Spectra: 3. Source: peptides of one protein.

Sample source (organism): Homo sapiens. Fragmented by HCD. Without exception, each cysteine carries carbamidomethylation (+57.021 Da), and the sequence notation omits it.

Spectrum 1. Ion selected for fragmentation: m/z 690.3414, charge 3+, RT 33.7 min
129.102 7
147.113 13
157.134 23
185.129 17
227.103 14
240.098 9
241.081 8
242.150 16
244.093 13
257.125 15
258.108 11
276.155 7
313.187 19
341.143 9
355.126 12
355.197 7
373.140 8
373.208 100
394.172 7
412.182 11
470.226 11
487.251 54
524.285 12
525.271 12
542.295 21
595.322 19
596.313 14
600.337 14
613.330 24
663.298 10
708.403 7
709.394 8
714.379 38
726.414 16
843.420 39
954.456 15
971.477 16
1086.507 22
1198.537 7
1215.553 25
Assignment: ALQQTALQEDQENINPEK
Est. probability: 0.99
Other contenders: none
Peak identities:
ion	m/z
y(1)-H2O	129.102
y(1)	147.113
a(2)	157.134
b(2)	185.129
PE internal	227.103
QE-H2O internal	240.098
LQ internal	242.150
DQ internal	244.093
QQ internal	257.125
QE internal	258.108
y(2)	276.155
b(3)	313.187
NPE internal	341.143
y(3)-H2O	355.197
y(3)	373.208
y(4)-NH3	470.226
y(4)	487.251
b(5)-H2O	524.285
b(5)-NH3	525.271
b(5)	542.295
b(6)-H2O	595.322
y(5)	600.337
b(6)	613.330
y(11)-H2O++	663.298
b(7)-H2O	708.403
b(7)-NH3	709.394
y(6)	714.379
b(7)	726.414
y(7)	843.420
y(8)-NH3	954.456
y(8)	971.477
y(9)	1086.507
y(10)	1215.553

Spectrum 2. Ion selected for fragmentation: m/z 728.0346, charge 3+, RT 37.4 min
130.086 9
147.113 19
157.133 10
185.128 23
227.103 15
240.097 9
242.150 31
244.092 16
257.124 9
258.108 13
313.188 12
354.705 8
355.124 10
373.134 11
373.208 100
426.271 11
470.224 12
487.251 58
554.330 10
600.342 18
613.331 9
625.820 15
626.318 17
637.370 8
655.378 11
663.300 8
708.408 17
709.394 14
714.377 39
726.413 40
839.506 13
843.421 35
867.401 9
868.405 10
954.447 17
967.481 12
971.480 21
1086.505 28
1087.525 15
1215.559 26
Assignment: LALQQTALQEDQENINPEK
Est. probability: 0.99
Other contenders: none
Peak identities:
ion	m/z
y(1)-NH3	130.086
y(1)	147.113
a(2)	157.133
b(2)	185.128
PE internal	227.103
QE-H2O internal	240.097
LQ internal	242.150
DQ internal	244.092
QQ internal	257.124
QE internal	258.108
ALQ internal	313.188
QED-H2O internal	355.124
QED internal	373.134
y(3)	373.208
b(4)	426.271
y(4)-NH3	470.224
y(4)	487.251
b(5)	554.330
b(6)-H2O	637.370
b(6)	655.378
y(11)-H2O++	663.300
b(7)-H2O	708.408
b(7)-NH3	709.394
y(6)	714.377
b(7)	726.413
b(8)	839.506
y(7)	843.421
y(8)-NH3	954.447
y(8)	971.480
y(9)	1086.505
y(10)	1215.559

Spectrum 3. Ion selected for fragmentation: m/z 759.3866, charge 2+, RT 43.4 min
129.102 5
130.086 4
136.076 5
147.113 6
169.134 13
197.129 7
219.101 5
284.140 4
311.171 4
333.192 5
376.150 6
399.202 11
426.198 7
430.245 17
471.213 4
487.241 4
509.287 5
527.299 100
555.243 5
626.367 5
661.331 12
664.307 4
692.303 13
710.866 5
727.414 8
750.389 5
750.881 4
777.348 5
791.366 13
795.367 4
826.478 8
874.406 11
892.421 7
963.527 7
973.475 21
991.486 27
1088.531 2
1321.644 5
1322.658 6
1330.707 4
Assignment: PVNDEHVTVPPWK
Est. probability: 0.99
Other contenders: none
Peak identities:
ion	m/z
y(1)-H2O	129.102
y(1)-NH3	130.086
y(1)	147.113
a(2)	169.134
b(2)	197.129
PW internal	284.140
b(3)	311.171
y(2)	333.192
b(4)	426.198
y(3)	430.245
b(9)-H2O++	487.241
y(4)-H2O	509.287
y(4)	527.299
b(5)	555.243
y(5)	626.367
y(11)++	661.331
a(6)	664.307
b(6)	692.303
y(12)++	710.866
y(6)	727.414
parent-H2O++	750.389
parent-NH3++	750.881
b(7)	791.366
y(7)	826.478
b(8)-H2O	874.406
b(8)	892.421
b(9)-H2O	973.475
b(9)	991.486
b(10)	1088.531
y(11)	1321.644
y(11) iso1	1322.658

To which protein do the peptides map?
Cyclin-A2 (CCNA2, P20248).

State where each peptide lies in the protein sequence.
LALQQTALQEDQENINPEK (19-37), ALQQTALQEDQENINPEK (20-37), PVNDEHVTVPPWK (79-91).

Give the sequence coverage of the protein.
7% of the sequence (32 out of 432 residues).